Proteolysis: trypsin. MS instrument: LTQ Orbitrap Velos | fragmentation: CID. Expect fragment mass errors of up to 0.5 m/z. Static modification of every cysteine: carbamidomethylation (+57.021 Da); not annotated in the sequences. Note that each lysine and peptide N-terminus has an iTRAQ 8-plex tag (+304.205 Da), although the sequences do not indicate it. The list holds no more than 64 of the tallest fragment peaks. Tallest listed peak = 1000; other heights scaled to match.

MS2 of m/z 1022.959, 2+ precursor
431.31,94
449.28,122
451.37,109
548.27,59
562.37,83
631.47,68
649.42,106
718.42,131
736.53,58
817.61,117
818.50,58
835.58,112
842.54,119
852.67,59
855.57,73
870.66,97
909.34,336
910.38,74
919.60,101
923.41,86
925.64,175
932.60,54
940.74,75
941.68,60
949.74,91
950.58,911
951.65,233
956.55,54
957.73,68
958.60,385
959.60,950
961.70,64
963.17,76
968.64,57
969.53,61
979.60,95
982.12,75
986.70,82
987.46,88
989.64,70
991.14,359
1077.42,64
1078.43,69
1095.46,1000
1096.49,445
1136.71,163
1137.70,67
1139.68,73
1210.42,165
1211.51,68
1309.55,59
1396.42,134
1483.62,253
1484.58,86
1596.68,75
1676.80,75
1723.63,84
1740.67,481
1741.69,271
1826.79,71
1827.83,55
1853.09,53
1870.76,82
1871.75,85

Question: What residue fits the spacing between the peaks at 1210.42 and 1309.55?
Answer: Gap of 99.13 observed, consistent with residue mass 99.07 for valine (V).

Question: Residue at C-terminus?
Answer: R, arginine.

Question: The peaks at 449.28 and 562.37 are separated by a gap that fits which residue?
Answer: The distance between the peaks is 113.09, which fits the residue mass of leucine or isoleucine (L/I), 113.08.

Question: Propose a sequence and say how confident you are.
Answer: GSISSVDGESCNGSNDR
Confidence: 0.99
Not ruled out: none found

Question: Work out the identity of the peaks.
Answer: 431.31 b2-H2O+ | 449.28 b2+ | 548.27 y5+ | 562.37 b3+ | 631.47 b4-H2O+ | 649.42 b4+ | 718.42 b5-H2O+ | 736.53 b5+ | 817.61 b6-H2O+ | 835.58 b6+ | 842.54 y16++ | 909.34 y8+ | 910.38 y8+ iso1 | 932.60 b7-H2O+ | 950.58 b7+ | 951.65 b7+ iso1 | 979.60 a8+ | 989.64 b8-H2O+ | 1077.42 y10-H2O+ | 1078.43 y10-NH3+ | 1095.46 y10+ | 1096.49 y10+ iso1 | 1136.71 b9+ | 1137.70 b9+ iso1 | 1210.42 y11+ | 1211.51 y11+ iso1 | 1309.55 y12+ | 1396.42 y13+ | 1483.62 y14+ | 1484.58 y14+ iso1 | 1596.68 y15+ | 1870.76 b16+ | 1871.75 b16+ iso1

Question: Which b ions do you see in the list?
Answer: b2, b3, b4, b5, b6, b7, b9 and b16.

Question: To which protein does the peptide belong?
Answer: TBC1 domain family member 23 (Tbc1d23, D4AAH9, Rattus norvegicus), residues 465 to 481.

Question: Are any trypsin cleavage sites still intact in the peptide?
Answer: Zero.